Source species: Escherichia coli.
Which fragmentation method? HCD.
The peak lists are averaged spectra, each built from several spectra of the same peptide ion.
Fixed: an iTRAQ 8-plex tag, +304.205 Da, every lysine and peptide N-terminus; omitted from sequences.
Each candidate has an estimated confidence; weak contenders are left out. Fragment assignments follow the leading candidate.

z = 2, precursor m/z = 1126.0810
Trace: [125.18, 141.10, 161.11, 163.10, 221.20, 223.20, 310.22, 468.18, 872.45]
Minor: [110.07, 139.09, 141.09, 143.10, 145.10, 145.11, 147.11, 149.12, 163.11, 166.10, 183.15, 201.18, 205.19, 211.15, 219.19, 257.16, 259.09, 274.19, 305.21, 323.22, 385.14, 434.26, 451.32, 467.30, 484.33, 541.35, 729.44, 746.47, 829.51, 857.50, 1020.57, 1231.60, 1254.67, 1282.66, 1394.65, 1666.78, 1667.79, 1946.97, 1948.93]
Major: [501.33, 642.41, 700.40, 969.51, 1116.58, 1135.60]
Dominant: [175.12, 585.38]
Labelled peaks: 175.12 [y1] | 274.19 [y2] | 484.33 [y4] | 585.38 [y5] | 700.40 [y6] | 872.45 [y8] | 969.51 [y9] | 1116.58 [y10] | 1231.60 [y11] | 1394.65 [y12] | 642.41 [b3] | 729.44 [b4] | 857.50 [b5] | 1020.57 [b6] | 1135.60 [b7] | 1282.66 [b8] | 1666.78 [b12] | 257.16 [y2-NH3] | 467.30 [y4-NH3] | 501.33 [a2] | 829.51 [a5] | 1254.67 [a8] | 183.15 [internal PI-CO] | 211.15 [internal PI] | 310.22 [internal PIV] | 385.14 [internal PGDD] | 305.21 [cleaved tag] | 1667.79 [b12 M+1]
Ranking:
- E[Glu->pyro-Glu]LLSQYDFPGDDTPIVR - very strong
PTMs: cyclisation to pyroglutamate on E1
Calculated mass: 2250.1475 Da
Share of listed intensity explained: 70%
Bond coverage: 12 of 16
Residues whose order the peaks leave open: E1-L3, G10-D11, P14-I15